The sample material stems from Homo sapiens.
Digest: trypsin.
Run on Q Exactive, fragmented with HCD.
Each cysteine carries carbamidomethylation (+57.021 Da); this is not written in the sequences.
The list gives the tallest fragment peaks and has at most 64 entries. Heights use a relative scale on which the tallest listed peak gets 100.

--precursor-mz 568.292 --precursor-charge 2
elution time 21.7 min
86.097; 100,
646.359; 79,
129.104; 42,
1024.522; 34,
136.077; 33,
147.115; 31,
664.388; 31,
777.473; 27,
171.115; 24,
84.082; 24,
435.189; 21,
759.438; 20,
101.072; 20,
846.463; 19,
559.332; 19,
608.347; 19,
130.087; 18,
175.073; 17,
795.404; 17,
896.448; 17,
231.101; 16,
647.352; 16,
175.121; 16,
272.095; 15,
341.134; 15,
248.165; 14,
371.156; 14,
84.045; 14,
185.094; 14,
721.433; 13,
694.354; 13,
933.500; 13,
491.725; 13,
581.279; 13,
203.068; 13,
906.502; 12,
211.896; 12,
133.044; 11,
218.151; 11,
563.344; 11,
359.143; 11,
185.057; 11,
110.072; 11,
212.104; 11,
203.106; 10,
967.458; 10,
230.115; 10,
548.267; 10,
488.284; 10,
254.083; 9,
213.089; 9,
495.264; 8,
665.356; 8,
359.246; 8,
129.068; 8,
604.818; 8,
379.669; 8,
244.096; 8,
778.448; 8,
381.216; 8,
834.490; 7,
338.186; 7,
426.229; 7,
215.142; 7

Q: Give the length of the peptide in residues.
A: 11 residues in total.

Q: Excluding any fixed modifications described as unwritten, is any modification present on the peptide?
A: No modifications to list.

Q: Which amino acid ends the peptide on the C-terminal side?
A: Arginine [R].

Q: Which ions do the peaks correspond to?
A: 175.12 y1+ +R | 359.25 y3+ +AI | 488.28 y4+ +E | 559.33 y5+ +A | 646.36 y6+ +S | 759.44 y7+ +L | 846.46 y8+ +S | 933.50 y9+ +S | 203.07 b2+ +DS | 185.06 b2-H2O+ | 175.07 a2+ | 84.05 imm E-H2O | 86.10 imm L/I

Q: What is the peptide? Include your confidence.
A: DSSSLSAEAIR
Assignment confidence: near certain
Next best: none found

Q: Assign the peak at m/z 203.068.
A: The peak at m/z 203.068 is b2+: the first 2 residues (DS), charge 1+.